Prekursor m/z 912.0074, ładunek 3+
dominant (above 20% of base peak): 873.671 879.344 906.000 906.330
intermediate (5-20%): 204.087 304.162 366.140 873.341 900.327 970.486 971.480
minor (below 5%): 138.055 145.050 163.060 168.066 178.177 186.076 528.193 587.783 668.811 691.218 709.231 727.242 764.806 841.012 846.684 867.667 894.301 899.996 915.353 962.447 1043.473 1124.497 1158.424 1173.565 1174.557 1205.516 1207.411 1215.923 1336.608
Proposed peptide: QLDHES[Phospho]DDADREDEERS[Phospho]QDER (confidence 0.40)
Neutral mass: 2733.000 Da
Ion assignments: 304.162 y(2); 764.806 y(11)++; 915.353 y(14)++; 1215.923 b(19)++; 1207.411 b(19)-NH3++; 879.344 precursor-H3PO4+++; 906.000 precursor-H2O+++; 906.330 precursor-NH3+++

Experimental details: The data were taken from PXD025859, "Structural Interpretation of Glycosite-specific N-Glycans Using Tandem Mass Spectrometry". The sample: organism: Mus musculus; material: brain; treatment: untreated; extract: MAX glycopeptide enrichment. Digestion enzyme: trypsin. Peptides were fragmented with HCD and the spectra were recorded on Orbitrap Fusion Lumos.